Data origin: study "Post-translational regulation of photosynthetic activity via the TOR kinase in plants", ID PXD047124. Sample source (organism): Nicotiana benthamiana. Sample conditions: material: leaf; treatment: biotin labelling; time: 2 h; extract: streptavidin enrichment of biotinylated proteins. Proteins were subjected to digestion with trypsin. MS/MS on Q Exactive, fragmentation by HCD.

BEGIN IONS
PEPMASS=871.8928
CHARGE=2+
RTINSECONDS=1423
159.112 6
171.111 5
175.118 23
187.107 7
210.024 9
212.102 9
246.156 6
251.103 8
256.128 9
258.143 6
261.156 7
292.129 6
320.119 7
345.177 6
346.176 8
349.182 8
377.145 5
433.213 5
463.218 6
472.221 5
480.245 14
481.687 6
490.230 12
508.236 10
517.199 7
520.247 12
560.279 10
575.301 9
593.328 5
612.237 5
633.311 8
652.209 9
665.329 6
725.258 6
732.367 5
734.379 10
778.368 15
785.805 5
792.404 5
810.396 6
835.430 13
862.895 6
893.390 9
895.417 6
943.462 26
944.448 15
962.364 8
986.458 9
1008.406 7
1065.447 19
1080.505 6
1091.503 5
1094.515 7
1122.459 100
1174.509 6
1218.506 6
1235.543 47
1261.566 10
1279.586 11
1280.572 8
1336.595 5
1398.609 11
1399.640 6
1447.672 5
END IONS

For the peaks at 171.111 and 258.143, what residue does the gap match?
The two peaks differ by 87.032; this matches serine (S), residue mass 87.032.

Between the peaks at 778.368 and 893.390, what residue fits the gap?
Delta = 115.022; match: aspartate (D) (residue mass 115.027).

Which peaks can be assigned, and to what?
175.118 is y1 +R | 349.182 is y3 +SS | 778.368 is y7 | 893.390 is y8 +D | 1008.406 is y9 +D | 1065.447 is y10 +G | 1122.459 is y11 +G | 1235.543 is y12 +L | 1398.609 is y13 +Y | 171.111 is b2 +LG | 258.143 is b3 +S | 345.177 is b4 +S | 508.236 is b5 +Y | 1218.506 is y12-NH3 | 490.230 is b5-H2O | 480.245 is a5 | 862.895 is p-H2O++ | 251.103 is internal-SY

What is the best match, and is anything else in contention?
LGSSYLGGDDNSDLSSR
Estimated probability: 0.99

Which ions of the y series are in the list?
y1, y3, y7, y8, y9, y10, y11, y12 and y13.

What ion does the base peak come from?
What appears at m/z 1122.459 is y11, namely the last 11 residues (GGDDNSDLSSR), charge 1+.